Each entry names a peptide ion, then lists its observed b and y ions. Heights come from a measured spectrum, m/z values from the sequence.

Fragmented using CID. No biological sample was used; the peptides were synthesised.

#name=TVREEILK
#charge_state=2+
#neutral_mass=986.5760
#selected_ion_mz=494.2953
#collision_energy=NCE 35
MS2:
(147.113 120) y1
(201.123 20) b2
(243.637 20) b4++
(260.197 190) y2
(357.224 40) b3
(364.701 30) b6++
(373.281 180) y3
(394.237 20) y6++
(443.771 20) y7++
(486.267 120) b4
(502.324 60) y4
(615.310 460) b5
(631.366 40) y5
(728.394 840) b6
(787.467 50) y6
(841.478 1000) b7
END

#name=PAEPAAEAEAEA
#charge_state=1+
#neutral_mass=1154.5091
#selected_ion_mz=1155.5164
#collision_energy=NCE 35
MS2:
(395.193 30) b4
(466.230 30) b5
(537.267 90) b6
(666.309 200) b7
(690.294 10) y7
(737.346 180) b8
(858.384 300) y9
(866.389 440) b9
(937.426 530) b10
(987.427 70) y10
(1066.469 1000) b11
END

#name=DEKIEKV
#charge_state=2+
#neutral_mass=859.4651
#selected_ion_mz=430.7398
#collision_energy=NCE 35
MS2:
(243.632 20) b4++
(245.077 150) b2
(246.181 150) y2
(308.705 200) y5++
(372.200 210) b6++
(373.172 1000) b3
(375.224 110) y3
(486.256 120) b4
(488.308 270) y4
(615.298 260) b5
(616.403 370) y5
(743.393 150) b6
(745.445 20) y6
END